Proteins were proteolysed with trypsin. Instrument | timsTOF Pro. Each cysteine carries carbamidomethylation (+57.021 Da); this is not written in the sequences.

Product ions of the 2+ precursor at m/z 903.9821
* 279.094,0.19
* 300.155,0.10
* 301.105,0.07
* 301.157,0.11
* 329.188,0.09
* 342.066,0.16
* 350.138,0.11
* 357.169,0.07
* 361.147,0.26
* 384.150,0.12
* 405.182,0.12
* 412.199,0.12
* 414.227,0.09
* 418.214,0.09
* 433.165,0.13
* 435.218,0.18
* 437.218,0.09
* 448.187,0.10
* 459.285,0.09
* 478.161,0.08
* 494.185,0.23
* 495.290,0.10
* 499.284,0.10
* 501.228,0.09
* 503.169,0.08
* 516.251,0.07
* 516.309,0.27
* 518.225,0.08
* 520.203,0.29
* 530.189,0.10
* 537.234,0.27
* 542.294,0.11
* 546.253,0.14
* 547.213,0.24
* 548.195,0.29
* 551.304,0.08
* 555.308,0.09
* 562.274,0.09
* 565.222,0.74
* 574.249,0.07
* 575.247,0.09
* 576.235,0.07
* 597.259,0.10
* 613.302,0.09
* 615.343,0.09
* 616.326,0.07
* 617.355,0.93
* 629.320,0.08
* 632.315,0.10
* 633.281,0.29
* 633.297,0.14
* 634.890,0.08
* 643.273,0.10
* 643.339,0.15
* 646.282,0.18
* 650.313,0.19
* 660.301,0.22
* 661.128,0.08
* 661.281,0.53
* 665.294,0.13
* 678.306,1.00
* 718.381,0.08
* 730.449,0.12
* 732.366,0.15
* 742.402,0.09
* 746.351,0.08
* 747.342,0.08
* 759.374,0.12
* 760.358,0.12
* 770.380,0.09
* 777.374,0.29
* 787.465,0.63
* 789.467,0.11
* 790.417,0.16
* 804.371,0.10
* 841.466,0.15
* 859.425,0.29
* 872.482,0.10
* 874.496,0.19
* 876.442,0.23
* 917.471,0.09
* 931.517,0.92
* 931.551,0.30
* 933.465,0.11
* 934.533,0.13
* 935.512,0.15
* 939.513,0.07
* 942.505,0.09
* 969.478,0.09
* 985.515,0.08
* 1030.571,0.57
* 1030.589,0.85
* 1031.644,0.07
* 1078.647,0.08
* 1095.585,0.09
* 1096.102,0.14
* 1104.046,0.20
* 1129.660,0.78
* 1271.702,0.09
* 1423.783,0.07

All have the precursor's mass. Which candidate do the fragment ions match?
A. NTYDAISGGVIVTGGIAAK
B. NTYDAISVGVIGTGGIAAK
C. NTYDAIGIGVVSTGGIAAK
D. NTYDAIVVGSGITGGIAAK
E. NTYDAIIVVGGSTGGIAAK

It's D: NTYDAIVVGSGITGGIAAK. Matches among the b and y ions: 7 for A, 8 for B, 7 for C, 14 for D and 7 for E.

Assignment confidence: 0.99
Fragment matches:
internal YD 279.09
internal DAI 300.16
b3-H2O 361.15
b4 494.19
y6-NH3 499.28
y6 516.31
b5-H2O 547.21
b5-NH3 548.20
b5 565.22
y7 617.36
a6 650.31
b6-H2O 660.30
b6-NH3 661.28
b6 678.31
y8 730.45
b7 777.37
y9 787.47
y10 874.50
b8 876.44
y11 931.52
b9 933.47
y12 1030.59
y13 1129.66